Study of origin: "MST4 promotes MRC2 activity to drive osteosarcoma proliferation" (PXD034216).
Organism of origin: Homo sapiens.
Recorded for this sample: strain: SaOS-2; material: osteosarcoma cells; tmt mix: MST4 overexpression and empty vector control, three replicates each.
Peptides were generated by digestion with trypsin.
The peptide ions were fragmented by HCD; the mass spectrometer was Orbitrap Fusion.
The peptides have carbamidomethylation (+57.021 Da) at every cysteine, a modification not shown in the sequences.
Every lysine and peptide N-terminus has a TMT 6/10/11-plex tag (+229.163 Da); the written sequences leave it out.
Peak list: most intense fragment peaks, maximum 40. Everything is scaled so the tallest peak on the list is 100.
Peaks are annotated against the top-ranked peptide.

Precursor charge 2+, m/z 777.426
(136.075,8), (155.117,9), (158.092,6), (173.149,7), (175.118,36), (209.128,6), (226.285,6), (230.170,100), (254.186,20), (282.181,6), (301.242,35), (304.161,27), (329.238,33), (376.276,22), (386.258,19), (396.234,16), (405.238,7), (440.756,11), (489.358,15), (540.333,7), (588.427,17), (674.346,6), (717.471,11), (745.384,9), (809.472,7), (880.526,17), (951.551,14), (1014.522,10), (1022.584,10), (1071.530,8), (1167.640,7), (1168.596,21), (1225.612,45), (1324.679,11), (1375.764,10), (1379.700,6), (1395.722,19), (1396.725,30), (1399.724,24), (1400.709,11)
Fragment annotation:
175.118 → y1+
304.161 → y2+
674.346 → y6+
745.384 → y7+
1014.522 → y10+
1071.530 → y11+
1168.596 → y12+
1225.612 → y13+
329.238 → b1+
386.258 → b2+
540.333 → b4+
809.472 → b7+
951.551 → b9+
1022.584 → b10+
158.092 → y1-NH3+
301.242 → a1+
230.170 → intact tag
Putative IDs: {"VGPGPTAAAAVEER": 0.99}
Formula: C64[13C]4H113N18[15N]O22
Calculated mass: 1552.8412 Da
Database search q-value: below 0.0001
Protein: Cytoskeleton-associated protein 2-like (CKAP2L, Q8IYA6)
Position in protein: 2-15
Species: Homo sapiens
Residues whose order the peaks leave open: P5-A7, V11-E12